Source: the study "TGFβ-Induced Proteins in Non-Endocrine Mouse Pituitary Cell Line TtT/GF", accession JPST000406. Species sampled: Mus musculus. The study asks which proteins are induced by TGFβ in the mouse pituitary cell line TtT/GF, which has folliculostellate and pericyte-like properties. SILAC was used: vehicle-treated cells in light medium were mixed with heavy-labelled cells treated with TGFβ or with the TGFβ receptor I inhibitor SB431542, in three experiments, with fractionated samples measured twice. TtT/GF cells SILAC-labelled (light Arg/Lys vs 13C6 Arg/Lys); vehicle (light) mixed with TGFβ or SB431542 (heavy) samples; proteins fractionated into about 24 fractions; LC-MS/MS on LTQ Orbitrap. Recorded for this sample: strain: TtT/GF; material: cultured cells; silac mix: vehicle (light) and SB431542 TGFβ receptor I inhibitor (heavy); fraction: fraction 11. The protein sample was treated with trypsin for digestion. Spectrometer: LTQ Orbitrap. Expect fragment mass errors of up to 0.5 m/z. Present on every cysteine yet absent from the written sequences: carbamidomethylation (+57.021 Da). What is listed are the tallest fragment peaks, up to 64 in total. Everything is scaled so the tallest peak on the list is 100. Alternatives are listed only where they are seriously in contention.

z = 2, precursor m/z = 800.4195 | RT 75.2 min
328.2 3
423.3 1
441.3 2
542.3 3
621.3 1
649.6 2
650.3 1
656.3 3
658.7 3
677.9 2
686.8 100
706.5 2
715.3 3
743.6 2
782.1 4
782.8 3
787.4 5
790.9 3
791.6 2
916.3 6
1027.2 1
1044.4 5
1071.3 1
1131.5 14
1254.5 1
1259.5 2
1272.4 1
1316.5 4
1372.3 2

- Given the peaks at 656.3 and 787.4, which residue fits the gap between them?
  Gap 131.1: methionine (M), residue mass 131.0.

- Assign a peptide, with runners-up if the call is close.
  LGIGQSQEMNTLFR[Label:13C(6)]
Estimated probability: 0.99

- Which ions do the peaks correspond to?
  328.2 y2+ | 542.3 y4+ | 656.3 y5+ | 787.4 y6+ | 1044.4 y8+ | 1131.5 y9+ | 1316.5 y11+ | 658.7 y11++ | 715.3 y12++ | 791.6 p-H2O++